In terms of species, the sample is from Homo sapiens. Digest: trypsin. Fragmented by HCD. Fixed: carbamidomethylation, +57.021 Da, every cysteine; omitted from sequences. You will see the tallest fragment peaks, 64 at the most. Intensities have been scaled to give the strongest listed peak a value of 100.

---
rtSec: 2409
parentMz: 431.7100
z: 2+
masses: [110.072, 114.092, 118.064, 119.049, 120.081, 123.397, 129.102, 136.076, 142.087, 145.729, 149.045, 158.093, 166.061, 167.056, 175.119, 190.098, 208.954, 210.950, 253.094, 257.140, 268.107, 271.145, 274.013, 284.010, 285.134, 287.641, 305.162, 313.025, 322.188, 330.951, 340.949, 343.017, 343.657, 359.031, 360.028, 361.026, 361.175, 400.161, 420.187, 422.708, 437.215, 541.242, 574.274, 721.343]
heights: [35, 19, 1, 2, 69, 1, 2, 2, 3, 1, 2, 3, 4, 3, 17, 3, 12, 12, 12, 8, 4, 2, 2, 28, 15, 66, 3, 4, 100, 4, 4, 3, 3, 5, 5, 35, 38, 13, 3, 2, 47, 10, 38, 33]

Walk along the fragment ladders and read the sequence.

The neutral mass calculated from the precursor m/z 431.7100 and charge 2+ is 861.405 Da.

y ladder, read from the C-terminal end, beginning with water plus a proton (19.018):
y1 175.119: +156.101 = R
y2 322.188: +147.069 = F
y3 437.215: +115.027 = D
y4 574.274: +137.059 = H
y5 721.343: +147.069 = F
From the last y ion up to MH+: 141.07 = V with the terminal +42.01

b ladder from the N-terminus, baseline proton = 1.007:
b1 142.087: +141.080 = V with the terminal +42.01
b? 541.242: +399.155 = residues left unassigned
Last b ion to whole peptide (MH+, less water): 303.16 = a mass that would fit F + R

The sequence assigned to this spectrum is [Acetyl]-VFHDFR, and its computed mass is 861.413 Da.

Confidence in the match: 90%
Peak annotations: 175.119 is y1+, 322.188 is y2+, 437.215 is y3+, 574.274 is y4+, 287.641 is y4++, 721.343 is y5+, 361.175 is y5++, 142.087 is b1+, 541.242 is b4+, 158.093 is y1-NH3+, 305.162 is y2-NH3+, 420.187 is y3-NH3+, 271.145 is b2-H2O+, 114.092 is a1+, 422.708 is parent-H2O++, 253.094 is internal HD, 257.140 is internal FH-CO, 285.134 is internal FH, 400.161 is internal FHD, 110.072 is Imm-H, 120.081 is Imm-F